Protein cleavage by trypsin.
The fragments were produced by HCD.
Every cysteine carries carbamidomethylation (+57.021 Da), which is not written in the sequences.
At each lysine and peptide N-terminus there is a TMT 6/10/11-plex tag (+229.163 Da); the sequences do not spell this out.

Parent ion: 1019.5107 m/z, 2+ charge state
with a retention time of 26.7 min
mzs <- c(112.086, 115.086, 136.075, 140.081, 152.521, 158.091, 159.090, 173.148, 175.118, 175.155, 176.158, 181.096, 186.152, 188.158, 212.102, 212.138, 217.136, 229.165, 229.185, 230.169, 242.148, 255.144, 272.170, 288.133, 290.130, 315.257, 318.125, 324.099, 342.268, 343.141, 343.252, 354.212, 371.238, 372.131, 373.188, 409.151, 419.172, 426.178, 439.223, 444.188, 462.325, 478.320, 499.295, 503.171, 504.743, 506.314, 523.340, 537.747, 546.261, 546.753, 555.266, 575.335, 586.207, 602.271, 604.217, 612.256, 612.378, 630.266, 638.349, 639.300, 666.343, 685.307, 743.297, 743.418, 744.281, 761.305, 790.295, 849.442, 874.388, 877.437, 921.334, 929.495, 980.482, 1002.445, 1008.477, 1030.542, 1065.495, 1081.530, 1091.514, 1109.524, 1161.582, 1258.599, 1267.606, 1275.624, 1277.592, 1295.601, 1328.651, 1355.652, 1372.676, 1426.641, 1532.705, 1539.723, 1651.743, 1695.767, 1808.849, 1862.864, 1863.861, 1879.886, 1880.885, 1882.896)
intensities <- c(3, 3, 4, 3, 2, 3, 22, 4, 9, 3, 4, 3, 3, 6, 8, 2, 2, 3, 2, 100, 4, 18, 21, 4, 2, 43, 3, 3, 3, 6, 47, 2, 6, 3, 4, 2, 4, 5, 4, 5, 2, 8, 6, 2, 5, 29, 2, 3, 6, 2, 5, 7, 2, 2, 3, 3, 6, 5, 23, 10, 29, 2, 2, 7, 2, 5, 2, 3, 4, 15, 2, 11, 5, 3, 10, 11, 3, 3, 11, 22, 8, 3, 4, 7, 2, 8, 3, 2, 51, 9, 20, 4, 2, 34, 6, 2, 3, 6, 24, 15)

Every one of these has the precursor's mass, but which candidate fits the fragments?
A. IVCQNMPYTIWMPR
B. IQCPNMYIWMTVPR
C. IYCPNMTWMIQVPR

The answer is C. Totals of matched b and y ions: 4 for A, 5 for B and 22 for C.

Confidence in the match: 0.99
Ion assignments:
112.086 imm R-NH3
136.075 imm Y
158.091 y1-NH3
159.090 imm W
175.118 y1
212.102 internal-PN
230.169 intact tag
242.148 internal-IQ
255.144 y2-NH3
272.170 y2
288.133 internal-TW
290.130 internal-WM-CO
315.257 a1
318.125 internal-WM
324.099 internal-YC
343.141 internal-PNM
343.252 b1
354.212 y3-NH3
371.238 y3
372.131 internal-CPN
373.188 internal-MIQ
419.172 internal-MTW
444.188 internal-PNMT
478.320 a2
499.295 y4
503.171 internal-CPNM
506.314 b2
612.378 y5
630.266 internal-PNMTW
638.349 a3
666.343 b3
743.418 y6
761.305 internal-PNMTWM
849.442 a5
877.437 b5
929.495 y7
980.482 a6
1008.477 b6
1030.542 y8
1081.530 a7
1091.514 b7-H2O
1109.524 b7
1161.582 y9
1258.599 y10-NH3
1267.606 a8
1275.624 y10
1277.592 b8-H2O
1295.601 b8
1355.652 y11-NH3
1372.676 y11
1426.641 b9
1532.705 y12
1539.723 b10
1695.767 y13